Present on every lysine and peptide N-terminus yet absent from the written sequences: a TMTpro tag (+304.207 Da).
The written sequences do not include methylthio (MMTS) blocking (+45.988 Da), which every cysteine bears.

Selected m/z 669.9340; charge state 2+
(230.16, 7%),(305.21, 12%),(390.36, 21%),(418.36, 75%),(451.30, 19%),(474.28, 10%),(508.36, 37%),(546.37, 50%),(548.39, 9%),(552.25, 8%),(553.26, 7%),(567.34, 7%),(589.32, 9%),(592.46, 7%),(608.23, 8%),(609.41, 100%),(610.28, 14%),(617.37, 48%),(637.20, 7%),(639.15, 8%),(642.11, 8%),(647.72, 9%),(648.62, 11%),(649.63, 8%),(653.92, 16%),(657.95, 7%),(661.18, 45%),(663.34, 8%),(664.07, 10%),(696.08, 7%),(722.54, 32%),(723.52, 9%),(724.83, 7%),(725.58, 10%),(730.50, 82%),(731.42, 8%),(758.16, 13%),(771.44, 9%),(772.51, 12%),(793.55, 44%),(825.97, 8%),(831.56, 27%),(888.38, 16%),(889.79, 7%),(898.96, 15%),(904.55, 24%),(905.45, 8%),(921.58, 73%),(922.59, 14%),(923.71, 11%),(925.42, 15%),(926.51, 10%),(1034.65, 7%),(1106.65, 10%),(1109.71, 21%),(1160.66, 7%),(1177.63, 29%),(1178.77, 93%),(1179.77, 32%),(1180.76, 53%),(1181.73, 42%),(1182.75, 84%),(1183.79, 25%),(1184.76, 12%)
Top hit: IQAITGK, probability 0.99
Backbone bonds with an ion: 6 of 6
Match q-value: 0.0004
Precursor neutral mass: 1337.853 Da
Residues whose order the peaks leave open: none
Annotated peaks:
609.41 y3+
730.50 b4+
418.36 b1+
921.58 y6+
546.37 b2+
617.37 b3+
661.18 p-H2O++
793.55 y5+
508.36 y2+
722.54 y4+
831.56 b5+
904.55 y6-NH3+
390.36 a1+
451.30 y1+
922.59 y6+ M+1
610.28 y3+ M+1
589.32 a3+
723.52 y4+ M+1
731.42 b4+ M+1
905.45 y6-NH3+ M+1
592.46 y3-NH3+

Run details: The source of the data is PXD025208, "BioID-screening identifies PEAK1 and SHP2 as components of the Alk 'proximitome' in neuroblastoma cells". organism=Homo sapiens. The peptides result from digestion with trypsin. For these measurements the instrument was Orbitrap Fusion Lumos and fragmentation was done by CID. Fragment masses are of low resolution, good to about 0.5 m/z.